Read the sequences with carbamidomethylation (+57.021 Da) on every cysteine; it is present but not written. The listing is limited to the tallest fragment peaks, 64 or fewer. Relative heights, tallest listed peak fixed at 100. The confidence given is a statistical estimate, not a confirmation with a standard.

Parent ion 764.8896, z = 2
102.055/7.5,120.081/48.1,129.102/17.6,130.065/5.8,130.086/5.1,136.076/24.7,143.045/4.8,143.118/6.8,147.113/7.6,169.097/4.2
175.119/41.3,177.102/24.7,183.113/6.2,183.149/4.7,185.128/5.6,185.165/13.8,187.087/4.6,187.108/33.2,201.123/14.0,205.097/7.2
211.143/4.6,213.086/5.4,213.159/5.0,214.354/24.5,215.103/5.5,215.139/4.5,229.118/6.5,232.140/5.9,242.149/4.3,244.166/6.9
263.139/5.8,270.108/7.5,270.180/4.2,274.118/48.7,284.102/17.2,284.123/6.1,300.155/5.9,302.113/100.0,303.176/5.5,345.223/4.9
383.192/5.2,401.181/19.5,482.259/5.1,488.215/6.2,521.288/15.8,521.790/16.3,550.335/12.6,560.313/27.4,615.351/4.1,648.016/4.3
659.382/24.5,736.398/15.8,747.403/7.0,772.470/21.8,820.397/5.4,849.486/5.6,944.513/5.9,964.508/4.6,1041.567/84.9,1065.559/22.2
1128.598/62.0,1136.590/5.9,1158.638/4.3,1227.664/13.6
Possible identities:
* DWVSPGDIVGSALGR, probability 99%
Mods: none | Molecular formula: C67H105N19O22 | Intensity explained: 65% | Bond coverage: 10 of 14 | Observed mass: 1527.765 Da | Order not shown by the fragments: D1-W2, G6-D7, G10-A12
Fragment matches:
102.055/7.5 <unassigned>,120.081/48.1 <unassigned>,129.102/17.6 <unassigned>,130.065/5.8 <unassigned>,130.086/5.1 <unassigned>,136.076/24.7 <unassigned>,143.045/4.8 <unassigned>,143.118/6.8 <unassigned>,147.113/7.6 <unassigned>,169.097/4.2 <internal VS-H2O>
175.119/41.3 <y(1)>,177.102/24.7 <unassigned>,183.113/6.2 <unassigned>,183.149/4.7 <unassigned>,185.128/5.6 <internal AL>,185.165/13.8 <internal IV-CO>,187.087/4.6 <unassigned>,187.108/33.2 <internal VS>,201.123/14.0 <internal DI-CO>,205.097/7.2 <unassigned>
211.143/4.6 <unassigned>,213.086/5.4 <unassigned>,213.159/5.0 <internal IV>,214.354/24.5 <unassigned>,215.103/5.5 <unassigned>,215.139/4.5 <unassigned>,229.118/6.5 <internal DI>,232.140/5.9 <y(2)>,242.149/4.3 <internal ALG>,244.166/6.9 <unassigned>
263.139/5.8 <unassigned>,270.108/7.5 <internal PGD>,270.180/4.2 <internal IVG>,274.118/48.7 <a(2)>,284.102/17.2 <b(2)-H2O>,284.123/6.1 <unassigned>,300.155/5.9 <unassigned>,302.113/100.0 <b(2)>,303.176/5.5 <unassigned>,345.223/4.9 <y(3)>
383.192/5.2 <internal PGDI>,401.181/19.5 <b(3)>,482.259/5.1 <internal PGDIV>,488.215/6.2 <b(4)>,521.288/15.8 <y(11)++>,521.790/16.3 <y(11)++ iso1>,550.335/12.6 <unassigned>,560.313/27.4 <y(6)>,615.351/4.1 <unassigned>,648.016/4.3 <unassigned>
659.382/24.5 <y(7)>,736.398/15.8 <unassigned>,747.403/7.0 <unassigned>,772.470/21.8 <y(8)>,820.397/5.4 <unassigned>,849.486/5.6 <unassigned>,944.513/5.9 <y(10)>,964.508/4.6 <unassigned>,1041.567/84.9 <y(11)>,1065.559/22.2 <unassigned>
1128.598/62.0 <y(12)>,1136.590/5.9 <unassigned>,1158.638/4.3 <unassigned>,1227.664/13.6 <y(13)>
Looks chimeric with: GFSTATDLADYLVR, charge 2, m/z 764.88; its peaks: 205.10 b(2), 550.34 y(4), 736.40 y(6), 849.49 y(7), 964.51 y(8), 1065.56 y(9), 1136.59 y(10)

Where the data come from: The protein sample was treated with trypsin for digestion. The measurements were made on Q Exactive HF.